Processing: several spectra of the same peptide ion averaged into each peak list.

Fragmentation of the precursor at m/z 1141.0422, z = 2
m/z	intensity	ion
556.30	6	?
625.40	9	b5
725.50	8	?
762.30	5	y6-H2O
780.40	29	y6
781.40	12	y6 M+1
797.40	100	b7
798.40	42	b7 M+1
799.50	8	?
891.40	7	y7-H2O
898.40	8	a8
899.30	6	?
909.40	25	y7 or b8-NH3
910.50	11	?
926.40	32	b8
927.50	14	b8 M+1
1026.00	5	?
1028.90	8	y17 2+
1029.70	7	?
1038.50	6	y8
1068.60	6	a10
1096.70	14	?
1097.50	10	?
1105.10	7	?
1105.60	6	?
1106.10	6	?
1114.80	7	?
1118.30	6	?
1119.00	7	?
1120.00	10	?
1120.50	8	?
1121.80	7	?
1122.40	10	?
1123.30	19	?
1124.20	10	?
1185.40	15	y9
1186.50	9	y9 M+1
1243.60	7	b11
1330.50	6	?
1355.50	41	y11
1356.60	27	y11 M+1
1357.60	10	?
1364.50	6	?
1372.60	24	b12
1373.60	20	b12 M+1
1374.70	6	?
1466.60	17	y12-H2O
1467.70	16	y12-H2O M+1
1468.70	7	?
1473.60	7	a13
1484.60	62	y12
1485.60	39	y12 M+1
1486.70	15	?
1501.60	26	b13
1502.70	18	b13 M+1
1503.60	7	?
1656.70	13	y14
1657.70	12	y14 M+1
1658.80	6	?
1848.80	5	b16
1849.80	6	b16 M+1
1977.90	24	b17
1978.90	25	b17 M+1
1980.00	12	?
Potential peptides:
- Q[-17.0265]LPFRGDEGIFEESFIEER (99%)
Chemical formula: C103H149N25O34
Share of listed intensity explained: 74%

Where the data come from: The sample comes from Rattus norvegicus. The fragmentation method was CID. MS2 resolution: low (0.5 m/z tolerance).